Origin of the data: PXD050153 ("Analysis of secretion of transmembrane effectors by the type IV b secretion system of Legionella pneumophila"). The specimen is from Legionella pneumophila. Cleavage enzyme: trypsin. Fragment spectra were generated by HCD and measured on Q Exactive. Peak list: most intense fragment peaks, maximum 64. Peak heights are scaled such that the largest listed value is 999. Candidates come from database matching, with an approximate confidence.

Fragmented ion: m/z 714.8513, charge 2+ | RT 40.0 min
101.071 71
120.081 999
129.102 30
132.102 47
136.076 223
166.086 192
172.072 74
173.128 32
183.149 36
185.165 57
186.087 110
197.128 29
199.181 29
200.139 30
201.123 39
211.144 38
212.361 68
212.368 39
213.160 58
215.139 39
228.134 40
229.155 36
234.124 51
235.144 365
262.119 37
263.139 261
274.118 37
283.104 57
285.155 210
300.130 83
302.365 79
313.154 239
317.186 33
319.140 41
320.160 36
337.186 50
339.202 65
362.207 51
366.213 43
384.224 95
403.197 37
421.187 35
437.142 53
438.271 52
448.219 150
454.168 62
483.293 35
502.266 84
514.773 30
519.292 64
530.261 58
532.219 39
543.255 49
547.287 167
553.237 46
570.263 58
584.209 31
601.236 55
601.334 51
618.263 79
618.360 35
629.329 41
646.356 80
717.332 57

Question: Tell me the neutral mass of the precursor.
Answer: Subtract 1.00728 from the m/z and multiply the result by 2: 1427.688 Da.

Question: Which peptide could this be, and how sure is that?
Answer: YVGQVVGNQGNFF (0.99)

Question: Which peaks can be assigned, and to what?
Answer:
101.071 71 Imm-Q
120.081 999 Imm-F
129.102 30 ?
132.102 47 ?
136.076 223 Imm-Y
166.086 192 y1
172.072 74 internal GN
173.128 32 ?
183.149 36 ?
185.165 57 ?
186.087 110 internal GQ
197.128 29 ?
199.181 29 ?
200.139 30 internal QV-CO
201.123 39 ?
211.144 38 ?
212.361 68 ?
212.368 39 ?
213.160 58 ?
215.139 39 ?
228.134 40 internal QV
229.155 36 ?
234.124 51 internal NF-CO
235.144 365 a2
262.119 37 internal NF
263.139 261 b2
274.118 37 ?
283.104 57 ?
285.155 210 internal VGQ
300.130 83 internal GNQ
302.365 79 ?
313.154 239 y2
317.186 33 ?
319.140 41 internal GNF
320.160 36 b3
337.186 50 ?
339.202 65 ?
362.207 51 ?
366.213 43 ?
384.224 95 internal VGQV
403.197 37 ?
421.187 35 ?
437.142 53 ?
438.271 52 ?
448.219 150 b4
454.168 62 ?
483.293 35 ?
502.266 84 ?
514.773 30 ?
519.292 64 a5
530.261 58 b5-NH3
532.219 39 ?
543.255 49 ?
547.287 167 b5
553.237 46 ?
570.263 58 ?
584.209 31 ?
601.236 55 ?
601.334 51 ?
618.263 79 ?
618.360 35 a6
629.329 41 b6-NH3
646.356 80 b6
717.332 57 ?

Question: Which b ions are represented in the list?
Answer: b2, b3, b4, b5 and b6.

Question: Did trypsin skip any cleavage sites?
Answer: No.

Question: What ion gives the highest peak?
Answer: m/z 120.081 = Imm-F; the immonium ion of phenylalanine.